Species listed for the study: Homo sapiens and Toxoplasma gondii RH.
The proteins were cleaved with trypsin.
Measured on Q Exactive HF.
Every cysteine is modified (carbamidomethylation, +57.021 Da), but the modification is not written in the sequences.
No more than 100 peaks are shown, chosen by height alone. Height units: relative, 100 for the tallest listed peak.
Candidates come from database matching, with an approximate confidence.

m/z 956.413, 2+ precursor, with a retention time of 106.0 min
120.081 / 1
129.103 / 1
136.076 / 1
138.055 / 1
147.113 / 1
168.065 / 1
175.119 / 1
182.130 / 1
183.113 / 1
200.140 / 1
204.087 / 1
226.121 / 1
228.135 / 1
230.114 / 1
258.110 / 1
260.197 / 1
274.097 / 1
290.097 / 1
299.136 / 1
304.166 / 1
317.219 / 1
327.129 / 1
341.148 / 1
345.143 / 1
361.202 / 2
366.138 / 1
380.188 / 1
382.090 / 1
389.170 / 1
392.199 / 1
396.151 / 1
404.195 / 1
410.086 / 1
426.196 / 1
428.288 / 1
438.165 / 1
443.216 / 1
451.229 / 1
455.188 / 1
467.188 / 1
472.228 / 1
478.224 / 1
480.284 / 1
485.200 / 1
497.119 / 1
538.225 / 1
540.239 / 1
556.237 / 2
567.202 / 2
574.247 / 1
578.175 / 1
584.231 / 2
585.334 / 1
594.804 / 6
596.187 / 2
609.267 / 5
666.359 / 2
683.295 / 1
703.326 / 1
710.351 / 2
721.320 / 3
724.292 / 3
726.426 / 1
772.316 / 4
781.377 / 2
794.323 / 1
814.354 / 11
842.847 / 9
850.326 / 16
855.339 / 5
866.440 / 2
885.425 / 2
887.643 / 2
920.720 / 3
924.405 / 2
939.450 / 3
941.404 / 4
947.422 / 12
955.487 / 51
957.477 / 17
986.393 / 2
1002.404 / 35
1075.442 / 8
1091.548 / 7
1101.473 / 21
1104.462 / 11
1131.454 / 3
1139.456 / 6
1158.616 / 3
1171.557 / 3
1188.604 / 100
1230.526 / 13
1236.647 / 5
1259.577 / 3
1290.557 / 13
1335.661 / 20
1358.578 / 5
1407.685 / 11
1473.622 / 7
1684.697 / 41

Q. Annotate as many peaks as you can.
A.
175.119,y(1)
304.166,y(2)
478.224,y(4)
609.267,y(5)
724.292,y(6)
855.339,y(7)
1002.404,y(8)
1101.473,y(9)
1230.526,y(10)
1358.578,y(11)
794.323,y(13)++
1684.697,y(14)
842.847,y(14)++
228.135,b(2)
200.140,a(2)
947.422,parent-H2O++
327.129,internal-PDN
426.196,internal-VPDN
455.188,internal-PDNQ
584.231,internal-PDNQE
120.081,F immonium

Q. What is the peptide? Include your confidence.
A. QVPDNQEVFMDMSSER 99%

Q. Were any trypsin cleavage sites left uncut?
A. No, none.

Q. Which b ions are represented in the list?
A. b2.